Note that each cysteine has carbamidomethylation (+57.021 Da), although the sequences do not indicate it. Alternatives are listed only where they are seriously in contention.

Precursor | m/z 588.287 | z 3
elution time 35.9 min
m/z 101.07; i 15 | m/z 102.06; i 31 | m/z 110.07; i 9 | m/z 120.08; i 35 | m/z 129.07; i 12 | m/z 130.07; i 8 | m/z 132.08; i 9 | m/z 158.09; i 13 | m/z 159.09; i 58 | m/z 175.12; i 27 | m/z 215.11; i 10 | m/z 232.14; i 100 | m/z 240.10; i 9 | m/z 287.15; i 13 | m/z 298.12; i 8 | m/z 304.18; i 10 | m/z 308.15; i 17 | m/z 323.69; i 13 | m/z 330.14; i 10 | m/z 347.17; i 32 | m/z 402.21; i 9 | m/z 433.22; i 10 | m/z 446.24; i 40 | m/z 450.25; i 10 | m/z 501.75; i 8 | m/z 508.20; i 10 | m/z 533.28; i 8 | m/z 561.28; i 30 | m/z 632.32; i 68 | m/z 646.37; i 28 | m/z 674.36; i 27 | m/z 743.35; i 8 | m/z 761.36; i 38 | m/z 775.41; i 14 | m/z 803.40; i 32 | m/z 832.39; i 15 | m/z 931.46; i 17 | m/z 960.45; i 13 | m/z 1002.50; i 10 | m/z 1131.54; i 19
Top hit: FREQLEQAEWVDGR
Probability: 99%
PTMs: none; Calculated mass: 1761.8434 Da; Bonds covered: 12 of 13; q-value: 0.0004; Source protein: PKHD-type hydroxylase YbiX (ybiX, Q8X7W8); Position in protein: 17-30; Taxon: Escherichia coli; Observed mass: 1761.839 Da
Peak identities: 175.12 -> y(1), 232.14 -> y(2), 347.17 -> y(3), 446.24 -> y(4), 632.32 -> y(5), 761.36 -> y(6), 832.39 -> y(7), 960.45 -> y(8), 304.18 -> b(2), 433.22 -> b(3), 561.28 -> b(4), 674.36 -> b(5), 803.40 -> b(6), 402.21 -> b(6)^2, 931.46 -> b(7), 1002.50 -> b(8), 501.75 -> b(8)^2, 1131.54 -> b(9), 158.09 -> y(1)-NH3, 215.11 -> y(2)-NH3, 330.14 -> y(3)-NH3, 308.15 -> y(5)-NH3^2, 743.35 -> y(6)-H2O, 287.15 -> b(2)-NH3, 533.28 -> a(4), 646.37 -> a(5), 775.41 -> a(6), 101.07 -> Imm-Q, 102.06 -> Imm-E, 120.08 -> Imm-F, 159.09 -> Imm-W

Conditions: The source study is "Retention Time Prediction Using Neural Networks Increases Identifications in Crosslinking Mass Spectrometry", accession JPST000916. This one is from Escherichia coli. The study develops a neural network (xiRT) to predict chromatographic retention times of crosslinked peptides and uses them to rescore crosslink identifications. Data come from a DSS-crosslinked E. coli lysate separated by SEC, SCX, hSAX and reversed-phase chromatography, and from a crosslinked Fanconi anaemia monoubiquitin ligase complex separated by SCX and reversed phase. Experimental condition: strain: K-12 BW25113; material: cell lysate (soluble high molecular weight proteome); treatment: crosslinked with disuccinimidyl suberate; extract: SEC fractions pooled, SCX and hSAX fractionation; fraction: SCX 18, hSAX 10. Digested with trypsin. Recorded on Q Exactive.